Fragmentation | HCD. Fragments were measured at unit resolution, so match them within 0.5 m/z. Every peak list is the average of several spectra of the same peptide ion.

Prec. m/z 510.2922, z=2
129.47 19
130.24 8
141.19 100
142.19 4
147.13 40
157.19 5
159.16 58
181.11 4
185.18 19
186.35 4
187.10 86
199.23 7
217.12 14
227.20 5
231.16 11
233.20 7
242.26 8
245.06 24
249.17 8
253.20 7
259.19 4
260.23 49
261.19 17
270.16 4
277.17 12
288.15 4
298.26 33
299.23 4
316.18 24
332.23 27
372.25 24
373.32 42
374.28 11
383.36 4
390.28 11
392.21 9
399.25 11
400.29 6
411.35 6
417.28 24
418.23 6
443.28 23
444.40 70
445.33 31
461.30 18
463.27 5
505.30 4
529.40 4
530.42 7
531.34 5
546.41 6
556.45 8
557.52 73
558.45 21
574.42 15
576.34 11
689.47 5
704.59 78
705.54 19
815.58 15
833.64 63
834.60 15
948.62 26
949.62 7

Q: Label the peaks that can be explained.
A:
147.13 y(1)
159.16 a(2)
187.10 b(2)
242.26 y(2)-H2O
260.23 y(2)
288.15 a(3)
298.26 b(3)-H2O
316.18 b(3)
373.32 y(3)
374.28 y(3) isotope
417.28 y(7)++
444.40 y(4)
463.27 b(4)
557.52 y(5)
558.45 y(5) isotope
576.34 b(5)
704.59 y(6)
705.54 y(6) isotope
815.58 y(7)-H2O
833.64 y(7)
834.60 y(7) isotope
948.62 y(8)
949.62 y(8) isotope

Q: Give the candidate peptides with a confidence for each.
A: ADEFLALLK
Probability: 99%

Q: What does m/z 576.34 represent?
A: m/z 576.34 is due to b(5), that is, the first 5 residues (ADEFL), charge 1+.